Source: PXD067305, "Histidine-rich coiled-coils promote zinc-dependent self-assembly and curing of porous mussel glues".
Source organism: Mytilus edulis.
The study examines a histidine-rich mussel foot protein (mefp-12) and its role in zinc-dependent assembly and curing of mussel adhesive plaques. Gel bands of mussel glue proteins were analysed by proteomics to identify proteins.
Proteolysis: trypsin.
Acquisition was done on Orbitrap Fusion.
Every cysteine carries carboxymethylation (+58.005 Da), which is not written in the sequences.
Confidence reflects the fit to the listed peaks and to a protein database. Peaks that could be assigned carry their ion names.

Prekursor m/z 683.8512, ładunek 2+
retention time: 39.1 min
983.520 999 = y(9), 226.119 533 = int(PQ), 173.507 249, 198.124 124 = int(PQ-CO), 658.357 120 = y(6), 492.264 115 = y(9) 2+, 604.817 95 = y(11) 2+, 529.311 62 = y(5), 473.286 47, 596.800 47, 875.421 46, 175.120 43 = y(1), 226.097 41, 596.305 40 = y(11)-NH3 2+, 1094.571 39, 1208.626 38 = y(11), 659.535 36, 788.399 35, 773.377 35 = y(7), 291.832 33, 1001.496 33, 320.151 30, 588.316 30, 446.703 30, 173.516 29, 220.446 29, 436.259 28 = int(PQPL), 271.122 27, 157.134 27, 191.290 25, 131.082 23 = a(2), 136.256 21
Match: SAPQPLDEGPSLR
Confidence: 99%
Close rivals: n/a
Mods: none
Molecular formula: C58H95N17O21
Calculated mass: 1365.6888 Da
Precursor error: -0.7 ppm
Source protein: Uncharacterized protein (MEDL_40588, A0A8S3T0Z7)
Residues: 43-55
Neutral mass: 1365.688 Da
Stretches of unproven order: S1-A2, P3-Q4, P5-L6, G9-L12